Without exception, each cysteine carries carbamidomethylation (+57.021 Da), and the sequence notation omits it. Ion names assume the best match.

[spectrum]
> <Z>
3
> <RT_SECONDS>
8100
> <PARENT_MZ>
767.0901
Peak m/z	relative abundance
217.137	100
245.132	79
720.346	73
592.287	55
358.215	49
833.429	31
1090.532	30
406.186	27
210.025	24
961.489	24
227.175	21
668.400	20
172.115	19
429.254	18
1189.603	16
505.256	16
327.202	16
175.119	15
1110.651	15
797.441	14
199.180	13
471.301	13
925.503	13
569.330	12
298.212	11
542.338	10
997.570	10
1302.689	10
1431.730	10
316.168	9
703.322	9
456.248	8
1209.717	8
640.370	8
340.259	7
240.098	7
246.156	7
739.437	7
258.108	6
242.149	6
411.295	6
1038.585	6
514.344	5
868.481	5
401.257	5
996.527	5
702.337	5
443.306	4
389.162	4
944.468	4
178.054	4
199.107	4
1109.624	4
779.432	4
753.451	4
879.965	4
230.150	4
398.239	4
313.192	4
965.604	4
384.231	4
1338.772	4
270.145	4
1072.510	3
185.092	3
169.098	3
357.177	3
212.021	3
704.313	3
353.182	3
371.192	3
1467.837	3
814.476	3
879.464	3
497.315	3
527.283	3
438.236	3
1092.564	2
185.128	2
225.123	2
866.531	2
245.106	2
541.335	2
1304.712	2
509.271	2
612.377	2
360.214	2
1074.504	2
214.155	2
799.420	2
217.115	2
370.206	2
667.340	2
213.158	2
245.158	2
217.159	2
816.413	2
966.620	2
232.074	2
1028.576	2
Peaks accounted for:
175.119 → y1
246.156 → y2
406.186 → y3
505.256 → y4
592.287 → y5
720.346 → y6
833.429 → y7
961.489 → y8
1090.532 → y9
1189.603 → y10
1302.689 → y11
1431.730 → y12
879.464 → y15++
245.132 → b2
358.215 → b3
471.301 → b4
542.338 → b5
997.570 → b9
1110.651 → b10
1338.772 → b12
389.162 → y3-NH3
702.337 → y6-H2O
703.322 → y6-NH3
944.468 → y8-NH3
217.137 → a2
443.306 → a4
514.344 → a5
169.098 → int AP
185.128 → int LA
199.107 → int PT
199.180 → int IL-CO
213.158 → int LV
214.155 → int QL-CO
227.175 → int IL
230.150 → int TK
232.074 → int CA
240.098 → int EQ-H2O
242.149 → int QL
258.108 → int EQ
270.145 → int APT
298.212 → int LLA
327.202 → int PTK
340.259 → int ILL
353.182 → int EQL-H2O
357.177 → int VEQ
370.206 → int QLQ
371.192 → int EQL
398.239 → int APTK
411.295 → int ILLA
456.248 → int PTKE
569.330 → int PTKEL
668.400 → int PTKELV
879.965 → y15++ 13C
Candidates, best first:
1. MILLAPTKELVEQLQSVCAR - 99%
Mods: only the fixed ones
Elemental formula: C100H175N27O30S2
Calculated mass: 2298.2440 Da
Precursor error: +2.0 ppm
Intensity explained: 78%
Cleavages seen: 16 of 19
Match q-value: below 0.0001
Protein: Dead/DEAH box helicase-like protein (LtaPh_0908600, A0A640KF27)
Location: 192-211
Species: Leishmania tarentolae
Neutral mass: 2298.248 Da

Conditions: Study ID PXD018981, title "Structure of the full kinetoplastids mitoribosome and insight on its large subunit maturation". Species in the dataset: Leishmania tarentolae and Trypanosoma cruzi cruzi. The protein sample was treated with trypsin for digestion. Setup: Q Exactive, HCD.